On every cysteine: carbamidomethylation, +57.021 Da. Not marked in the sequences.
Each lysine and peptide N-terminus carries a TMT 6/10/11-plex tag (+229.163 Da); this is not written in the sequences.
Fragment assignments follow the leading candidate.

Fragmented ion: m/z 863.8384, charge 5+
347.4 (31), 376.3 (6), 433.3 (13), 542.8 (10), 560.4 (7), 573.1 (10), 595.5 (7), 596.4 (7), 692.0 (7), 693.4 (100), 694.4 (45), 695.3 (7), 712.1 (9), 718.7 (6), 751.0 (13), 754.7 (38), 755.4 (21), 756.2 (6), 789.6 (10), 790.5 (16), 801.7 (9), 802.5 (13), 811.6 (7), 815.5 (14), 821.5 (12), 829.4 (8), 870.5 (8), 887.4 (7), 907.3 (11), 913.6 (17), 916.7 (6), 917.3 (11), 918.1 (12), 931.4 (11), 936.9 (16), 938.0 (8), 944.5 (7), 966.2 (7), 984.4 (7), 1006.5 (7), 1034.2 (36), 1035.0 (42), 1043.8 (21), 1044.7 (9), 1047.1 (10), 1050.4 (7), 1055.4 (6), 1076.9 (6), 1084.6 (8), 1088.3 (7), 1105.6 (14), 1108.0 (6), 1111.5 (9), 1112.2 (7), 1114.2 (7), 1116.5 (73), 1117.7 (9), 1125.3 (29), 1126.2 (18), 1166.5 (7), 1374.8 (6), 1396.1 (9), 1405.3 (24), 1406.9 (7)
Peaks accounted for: 376.3 is y1; 433.3 is y2; 693.4 is y4; 347.4 is y4^2; 821.5 is y5; 984.4 is y6; 754.7 is y11^2; 1034.2 is y16^2; 887.4 is b5; 944.5 is b6; 573.1 is b8^2; 1035.0 is b14^2; 870.5 is b5-NH3; 694.4 is y4 iso1
Peptide call: ENIWDGVTTKTFCGT[+79.9663]PDYIAPEIIAYQPYGK
How sure: very low
Lower-ranked matches: ENIWDGVTTKT[+79.9663]FCGTPDYIAPEIIAYQPYGK, very low; ENIWDGVTT[+79.9663]KTFCGTPDYIAPEIIAYQPYGK, very low; ENIWDGVT[+79.9663]TKTFCGTPDYIAPEIIAYQPYGK, very low
The peaks do not settle the modification site.
Neutral mass: 4314.156 Da

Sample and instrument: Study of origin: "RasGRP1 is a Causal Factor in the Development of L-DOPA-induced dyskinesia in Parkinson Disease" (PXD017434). Organism(s): Mus musculus. Sample conditions: material: striatum; treatment: L-DOPA; extract: phosphopeptide enrichment (Fe-NTA). Proteins were digested with trypsin. How were the spectra acquired? On Orbitrap Fusion, using CID. Fragment tolerance: 0.5 m/z.